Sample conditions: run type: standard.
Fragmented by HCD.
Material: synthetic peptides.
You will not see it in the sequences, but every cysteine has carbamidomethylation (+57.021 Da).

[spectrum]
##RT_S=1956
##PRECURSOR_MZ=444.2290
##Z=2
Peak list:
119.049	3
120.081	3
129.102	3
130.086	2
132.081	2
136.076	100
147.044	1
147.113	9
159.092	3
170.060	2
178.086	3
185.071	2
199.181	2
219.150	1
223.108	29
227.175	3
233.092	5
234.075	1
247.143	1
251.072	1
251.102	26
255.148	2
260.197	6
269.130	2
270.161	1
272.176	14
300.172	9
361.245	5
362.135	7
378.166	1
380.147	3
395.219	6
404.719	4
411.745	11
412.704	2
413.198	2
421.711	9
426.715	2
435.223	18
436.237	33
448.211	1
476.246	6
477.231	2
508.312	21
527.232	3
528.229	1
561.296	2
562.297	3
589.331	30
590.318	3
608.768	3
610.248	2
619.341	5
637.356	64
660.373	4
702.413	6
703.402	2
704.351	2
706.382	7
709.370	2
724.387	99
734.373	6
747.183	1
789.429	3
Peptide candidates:
* YSEFTLK (99%)
PTMs: none | Molecular formula: C42H62N8O13 | Calculated monoisotopic mass: 886.4436 Da | Measured neutral mass: 886.443 Da | Order taken from the database: none
Fragment assignments: 147.113 is y1, 260.197 is y2, 361.245 is y3, 508.312 is y4, 637.356 is y5, 724.387 is y6, 251.102 is b2, 380.147 is b3, 129.102 is y1-H2O, 130.086 is y1-NH3, 619.341 is y5-H2O, 706.382 is y6-H2O, 233.092 is b2-H2O, 362.135 is b3-H2O, 610.248 is b5-H2O, 223.108 is a2, 435.223 is parent-H2O++, 378.166 is EFT internal, 120.081 is immonium F, 136.076 is immonium Y